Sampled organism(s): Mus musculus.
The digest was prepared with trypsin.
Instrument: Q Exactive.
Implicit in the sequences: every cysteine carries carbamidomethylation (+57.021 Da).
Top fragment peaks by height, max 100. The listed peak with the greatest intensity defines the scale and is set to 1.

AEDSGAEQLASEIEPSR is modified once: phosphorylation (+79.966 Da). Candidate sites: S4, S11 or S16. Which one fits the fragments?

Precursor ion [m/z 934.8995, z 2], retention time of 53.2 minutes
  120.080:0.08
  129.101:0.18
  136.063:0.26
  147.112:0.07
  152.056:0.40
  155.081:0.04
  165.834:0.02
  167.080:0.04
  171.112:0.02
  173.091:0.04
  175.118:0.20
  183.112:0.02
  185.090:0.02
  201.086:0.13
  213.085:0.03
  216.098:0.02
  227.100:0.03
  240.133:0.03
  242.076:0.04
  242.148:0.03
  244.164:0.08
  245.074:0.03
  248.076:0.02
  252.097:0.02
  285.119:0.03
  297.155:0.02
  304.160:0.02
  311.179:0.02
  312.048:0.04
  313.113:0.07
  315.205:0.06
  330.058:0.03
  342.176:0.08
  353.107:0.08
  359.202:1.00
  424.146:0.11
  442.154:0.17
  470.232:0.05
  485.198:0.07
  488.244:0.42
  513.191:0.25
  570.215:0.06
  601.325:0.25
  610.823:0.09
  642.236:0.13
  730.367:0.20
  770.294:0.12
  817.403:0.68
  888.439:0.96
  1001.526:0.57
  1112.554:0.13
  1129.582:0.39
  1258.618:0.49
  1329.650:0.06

The site turns out to be S4: AEDS[+79.9663]GAEQLASEIEPSR. Fits S4, not S11: y7 at 817.403, y8 at 888.439 and y9 at 1001.526. Ion evidence (y3 at 359.202, y7 at 817.403 and y8 at 888.439) fits S4, not S16.

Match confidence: confident, 99%
Peak labels: 167.080 [internal PS-H2O], 173.091 [a2], 175.118 [y1], 185.090 [internal PS], 201.086 [b2], 227.100 [internal EP], 242.148 [internal QL], 245.074 [internal ED], 342.176 [y3-NH3], 359.202 [y3], 442.154 [b5-H3PO4], 470.232 [y4-H2O], 488.244 [y4], 513.191 [b6-H3PO4], 601.325 [y5], 642.236 [b7-H3PO4], 730.367 [y6], 770.294 [b8-H3PO4], 817.403 [y7], 888.439 [y8], 1001.526 [y9], 1112.554 [y10-NH3], 1129.582 [y10], 1258.618 [y11], 1329.650 [y12]